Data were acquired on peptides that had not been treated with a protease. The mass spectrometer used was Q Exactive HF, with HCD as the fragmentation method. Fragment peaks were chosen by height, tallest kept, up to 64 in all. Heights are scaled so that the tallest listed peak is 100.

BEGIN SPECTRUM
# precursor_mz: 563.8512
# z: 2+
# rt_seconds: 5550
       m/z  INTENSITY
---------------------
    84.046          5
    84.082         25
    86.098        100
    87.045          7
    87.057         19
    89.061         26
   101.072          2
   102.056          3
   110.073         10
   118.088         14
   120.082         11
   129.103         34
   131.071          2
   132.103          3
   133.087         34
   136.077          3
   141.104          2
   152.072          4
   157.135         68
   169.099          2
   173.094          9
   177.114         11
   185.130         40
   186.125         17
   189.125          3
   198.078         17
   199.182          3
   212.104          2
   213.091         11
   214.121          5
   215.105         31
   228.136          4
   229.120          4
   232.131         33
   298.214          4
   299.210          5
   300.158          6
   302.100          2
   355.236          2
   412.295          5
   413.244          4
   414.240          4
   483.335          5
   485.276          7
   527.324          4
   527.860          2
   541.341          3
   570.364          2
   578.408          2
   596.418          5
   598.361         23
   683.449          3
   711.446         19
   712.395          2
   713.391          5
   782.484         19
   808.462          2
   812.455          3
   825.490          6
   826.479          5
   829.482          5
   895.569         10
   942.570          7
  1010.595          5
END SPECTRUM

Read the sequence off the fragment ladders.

The neutral mass of the precursor (m/z 563.8512, 2+) is 1125.688 Da.

y series (read from the C-terminus; start 19.018, water plus a proton):
y1 118.088: +99.070 = V
y2 232.131: +114.043 = N
y ion 829.482: +597.351 = an open gap
y ion 942.570: +113.088 = L/I
Subtract the last y ion from the whole peptide (MH+): 184.13 = a gap that may be A + L/I (this step gives no order)

Beginning at a proton (1.007), read the b ions from the N-terminus:
b2 185.130: +184.123 = a gap that may be A + L/I (this step gives no order)
b3 298.214: +113.084 = L/I
b4 355.236: +57.022 = G
b5 483.335: +128.099 = K
b6 596.418: +113.083 = L/I
b7 711.446: +115.028 = D
b8 782.484: +71.038 = A
b9 895.569: +113.085 = L/I
Subtract the last b ion from the whole peptide (MH+, less water): 213.12 = a gap that may be G + R, or N + V (this step gives no order)

Result: [184.123]LGKLDALNV, incomplete where a mass is shown. L is written for L/I.

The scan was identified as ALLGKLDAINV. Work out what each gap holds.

AL accounts for the 184.123 gap (calc. 184.121).
Its calculated mass is 1125.676 Da, and the precursor gives 1125.688.

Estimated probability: 99%
Matched peaks:
84.082 K-NH3 immonium
86.098 L/I immonium
87.057 N immonium
118.088 y1+
157.135 a2+
185.130 b2+
186.125 internal-GK
214.121 y2-H2O+
215.105 y2-NH3+
228.136 internal-IN
229.120 internal-LD
232.131 y2+
298.214 b3+
299.210 internal-LGK
300.158 internal-LDA
355.236 b4+
412.295 internal-LLGK
413.244 internal-LDAI
414.240 internal-GKLD
483.335 b5+
578.408 b6-H2O+
596.418 b6+
683.449 a7+
711.446 b7+
782.484 b8+
812.455 y8-NH3+
829.482 y8+
895.569 b9+
942.570 y9+